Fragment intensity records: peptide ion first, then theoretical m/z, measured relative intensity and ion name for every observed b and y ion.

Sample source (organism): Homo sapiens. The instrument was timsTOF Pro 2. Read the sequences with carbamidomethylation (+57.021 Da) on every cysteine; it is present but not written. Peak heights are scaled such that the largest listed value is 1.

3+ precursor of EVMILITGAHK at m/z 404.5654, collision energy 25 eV
355.2088[0.51] (y_3); 412.2303[0.41] (y_4); 513.2780[1.00] (y_5); 626.3621[0.38] (y_6); 739.4461[0.13] (y_7)

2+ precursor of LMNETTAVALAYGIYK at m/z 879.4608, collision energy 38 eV
310.1761[0.83] (y_2); 359.1747[0.95] (b_3); 480.2816[0.47] (y_4); 488.2173[1.00] (b_4); 589.2650[0.72] (b_5); 643.3450[0.24] (y_5)
690.3127[0.77] (b_6); 714.3821[0.47] (y_6); 761.3498[0.65] (b_7); 827.4662[1.00] (y_7); 860.4182[0.52] (b_8); 898.5033[0.42] (y_8)
931.4553[0.58] (b_9); 997.5717[0.68] (y_9); 1068.6088[0.59] (y_10); 1169.6565[0.45] (y_11); 1270.7042[0.41] (y_12); 1399.7467[0.55] (y_13)
1448.7454[0.58] (b_14)

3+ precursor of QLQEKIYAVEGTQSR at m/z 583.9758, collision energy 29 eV
314.1767[0.46] (b_5++); 390.2096[0.63] (y_3); 452.2504[0.85] (b_7++); 677.3213[0.74] (y_6); 776.3897[0.66] (y_7); 847.4268[1.00] (y_8)
903.4935[0.43] (b_7); 974.5306[0.40] (b_8)

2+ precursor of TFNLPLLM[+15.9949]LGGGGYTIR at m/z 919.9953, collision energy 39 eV
249.1234[0.60] (b_2); 363.1663[0.54] (b_3); 476.2504[0.63] (b_4); 552.3140[0.42] (y_4); 573.3031[0.57] (b_5); 609.3355[0.62] (y_5)
686.3872[0.83] (b_6); 780.3999[0.35] (y_8); 799.4713[0.26] (b_7); 893.4839[0.31] (y_9); 946.5067[1.00] (b_8); 1040.5193[0.40] (y_10)
1059.5907[0.40] (b_9); 1153.6034[0.06] (y_11); 1266.6875[0.19] (y_12); 1363.7402[0.40] (y_13); 1450.7399[0.49] (b_14)